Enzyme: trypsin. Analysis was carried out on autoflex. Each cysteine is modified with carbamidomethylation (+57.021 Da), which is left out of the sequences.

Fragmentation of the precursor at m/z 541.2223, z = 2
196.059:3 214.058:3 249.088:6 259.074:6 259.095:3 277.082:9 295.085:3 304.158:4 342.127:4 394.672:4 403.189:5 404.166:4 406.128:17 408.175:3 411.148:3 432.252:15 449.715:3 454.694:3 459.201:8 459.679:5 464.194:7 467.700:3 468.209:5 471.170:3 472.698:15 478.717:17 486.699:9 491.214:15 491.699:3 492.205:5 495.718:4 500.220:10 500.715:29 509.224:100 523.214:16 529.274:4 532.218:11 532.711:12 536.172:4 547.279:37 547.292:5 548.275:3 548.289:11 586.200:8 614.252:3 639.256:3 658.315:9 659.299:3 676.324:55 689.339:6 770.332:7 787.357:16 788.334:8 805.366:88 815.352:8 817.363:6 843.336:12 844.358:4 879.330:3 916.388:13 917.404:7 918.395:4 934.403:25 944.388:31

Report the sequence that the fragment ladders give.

Neutral mass 1080.430 Da (precursor m/z 541.2223, 2+).

For the y series, read from the C-terminus and start from water plus a proton (19.018):
y2 304.158: +285.140 = a gap that fits E + R, or V + W (order open)
y3 432.252: +128.094 = K
y4 547.279: +115.027 = D
y5 676.324: +129.045 = E
y6 805.366: +129.042 = E
y7 934.403: +129.037 = E
Step from the last y ion to MH+: 147.03 = M(+15.99)

b ladder, read from the N-terminal end, beginning with a proton (1.007):
b2 277.082: +276.075 = a gap that fits E + M(+15.99) (order open)
b3 406.128: +129.046 = E

The steps fix M[Oxidation]EEEDK[285.140], where a mass stands for residues that they leave open.

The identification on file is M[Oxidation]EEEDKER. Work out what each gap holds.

- ER: calculated 285.144, observed 285.140
Its calculated mass is 1080.439 Da, and the precursor gives 1080.430.

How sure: 99%
Ion assignments:
precursor-CH4SO^2+ 509.224
y6 805.366
y5 676.324
y4 547.279
y7 934.403
b3 406.128
y6-H2O 787.357
y3 432.252
y7-H2O 916.388
precursor-NH3^2+ 532.711
precursor-H2O^2+ 532.218
b2 277.082
y5-H2O 658.315
y6-NH3 788.334
y7-NH3^2+ 459.201
a2 249.088
b2-H2O 259.074
y6^2+ 403.189
b3-CH4SO 342.127
y2 304.158
y6-NH3^2+ 394.672
y4-H2O 529.274
y5-NH3 659.299
b4-CH4SO 471.170
y7^2+ 467.700